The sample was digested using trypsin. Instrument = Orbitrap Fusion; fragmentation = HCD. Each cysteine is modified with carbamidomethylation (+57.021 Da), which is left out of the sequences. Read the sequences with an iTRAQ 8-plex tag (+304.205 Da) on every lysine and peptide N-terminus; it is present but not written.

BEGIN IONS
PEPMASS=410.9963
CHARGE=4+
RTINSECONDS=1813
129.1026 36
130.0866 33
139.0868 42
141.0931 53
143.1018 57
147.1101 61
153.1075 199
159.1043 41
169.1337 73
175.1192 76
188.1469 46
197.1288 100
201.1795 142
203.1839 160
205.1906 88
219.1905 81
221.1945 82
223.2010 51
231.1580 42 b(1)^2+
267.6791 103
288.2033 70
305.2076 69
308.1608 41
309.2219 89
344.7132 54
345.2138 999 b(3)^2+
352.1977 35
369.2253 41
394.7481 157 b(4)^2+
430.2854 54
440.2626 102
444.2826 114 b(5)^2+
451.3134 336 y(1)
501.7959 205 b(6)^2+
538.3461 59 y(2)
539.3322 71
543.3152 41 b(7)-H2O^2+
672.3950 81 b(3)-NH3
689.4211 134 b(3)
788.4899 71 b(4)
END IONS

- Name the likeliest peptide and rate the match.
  {"RLDVVDTSK": "99%"}

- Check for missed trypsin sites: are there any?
  Count: 1. Location: after R1.

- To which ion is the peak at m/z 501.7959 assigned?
  The annotation at m/z 501.7959 is b(6)^2+, which stands for the first 6 residues (RLDVVD), charge 2+.